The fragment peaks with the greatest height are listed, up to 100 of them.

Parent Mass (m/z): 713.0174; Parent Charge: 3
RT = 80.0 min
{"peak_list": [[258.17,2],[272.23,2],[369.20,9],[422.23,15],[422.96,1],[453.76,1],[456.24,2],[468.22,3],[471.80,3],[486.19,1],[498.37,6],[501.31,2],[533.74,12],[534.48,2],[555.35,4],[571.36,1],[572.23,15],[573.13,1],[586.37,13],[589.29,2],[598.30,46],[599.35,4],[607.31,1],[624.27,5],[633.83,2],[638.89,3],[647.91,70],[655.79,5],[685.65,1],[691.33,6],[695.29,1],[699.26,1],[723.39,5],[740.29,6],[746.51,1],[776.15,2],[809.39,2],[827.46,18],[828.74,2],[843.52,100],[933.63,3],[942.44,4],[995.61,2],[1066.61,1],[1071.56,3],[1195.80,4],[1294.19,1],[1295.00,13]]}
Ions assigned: [(272.23, "y2"), (586.37, "y5"), (843.52, "y7"), (422.23, "y7++"), (942.44, "y8"), (471.80, "y8++"), (1071.56, "y9"), (655.79, "y12++"), (501.31, "b3"), (740.29, "b6"), (827.46, "b7"), (995.61, "b9"), (498.37, "b9++"), (1066.61, "b10"), (533.74, "b10++"), (1195.80, "b11"), (598.30, "b11++"), (1295.00, "b12"), (647.91, "b12++"), (933.63, "b17++"), (809.39, "b7-H2O"), (589.29, "b11-H2O++"), (638.89, "b12-H2O++"), (572.23, "y10++ or b4")]
Ranked matches:
* (tmt)-AAEAPASPAAEVPC(cam)PGC(cam)PR (0.99)
Chemical formula: C87[13C]4H146N25[15N]O29S2 | Theoretical neutral mass: 2136.0295 Da | Precursor mass error: +0.4 ppm | Bonds covered: 9 of 18 | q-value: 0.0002 | Neutral mass: 2136.030 Da

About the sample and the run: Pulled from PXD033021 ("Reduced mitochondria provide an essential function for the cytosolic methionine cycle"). The origin of the sample is Paratrimastix pyriformis. Sample details: material: cells; tmt channels: differential centrifugation subcellular fractions (LOPIT). Proteolysis: trypsin. These are CID spectra acquired on Orbitrap Fusion. Fragments were measured at unit resolution, so match them within 0.5 m/z.